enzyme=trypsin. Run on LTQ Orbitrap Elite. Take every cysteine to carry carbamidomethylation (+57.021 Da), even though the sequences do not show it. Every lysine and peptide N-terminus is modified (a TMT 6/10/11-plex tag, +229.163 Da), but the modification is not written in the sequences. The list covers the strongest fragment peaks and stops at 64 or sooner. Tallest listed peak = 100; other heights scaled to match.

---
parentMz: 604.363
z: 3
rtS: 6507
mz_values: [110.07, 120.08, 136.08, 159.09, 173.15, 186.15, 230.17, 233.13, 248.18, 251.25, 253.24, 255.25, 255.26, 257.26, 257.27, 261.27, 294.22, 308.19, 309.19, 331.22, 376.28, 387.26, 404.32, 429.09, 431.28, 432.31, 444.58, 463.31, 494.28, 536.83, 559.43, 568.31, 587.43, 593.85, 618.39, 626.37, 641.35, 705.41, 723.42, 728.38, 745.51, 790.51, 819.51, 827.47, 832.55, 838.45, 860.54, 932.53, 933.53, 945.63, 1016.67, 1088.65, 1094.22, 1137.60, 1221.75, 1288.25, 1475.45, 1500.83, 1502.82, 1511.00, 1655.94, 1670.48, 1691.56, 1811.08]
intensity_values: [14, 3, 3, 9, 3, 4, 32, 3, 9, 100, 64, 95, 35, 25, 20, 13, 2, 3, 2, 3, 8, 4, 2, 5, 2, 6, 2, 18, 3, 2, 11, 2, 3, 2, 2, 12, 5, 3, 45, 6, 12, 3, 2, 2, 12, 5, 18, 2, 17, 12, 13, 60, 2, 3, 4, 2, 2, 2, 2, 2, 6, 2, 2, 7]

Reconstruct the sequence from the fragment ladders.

Given a precursor m/z of 604.363 and a charge of 3+, the neutral mass equals 1810.067 Da.

y ladder from the C-terminus, baseline water + proton = 19.018:
y1 376.28: +357.26 = K(+229.16)
y2 463.31: +87.03 = S
y3 626.37: +163.06 = Y
y4 723.42: +97.05 = P
y5 838.45: +115.03 = D
Last y -> MH+ (whole peptide): 972.62 = a gap that this step does not resolve

From a start of one proton (1.007), the b ions read from the N-terminal end:
b1 587.43: +586.42 = K(+229.16) with the terminal +229.16
b3 860.54: +273.11 = a mass that would fit C(+57.02) + L/I, or S + W
b5 1088.65: +228.11 = a mass that would fit D + L/I, or E + V, or M + P

Joining the ladders at b 860.54 and y 838.45: 113.09 = L/I

Partial sequence: K[273.11 Da]LDPYSK. L is written for L/I.

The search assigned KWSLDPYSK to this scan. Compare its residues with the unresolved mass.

273.11 = WS (calculated 273.111)
Calculated mass 1810.060 Da; observed 1810.067 Da.

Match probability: 0.99
Assignments:
- 376.28: y1
- 463.31: y2
- 626.37: y3
- 723.42: y4
- 838.45: y5
- 587.43: b1
- 294.22: b1(2+)
- 387.26: b2(2+)
- 860.54: b3
- 1088.65: b5
- 705.41: y4-18
- 933.53: y6-18
- 559.43: a1
- 745.51: a2
- 832.55: a3
- 1811.08: precursor
- 136.08: immonium Y
- 159.09: immonium W
- 230.17: intact tag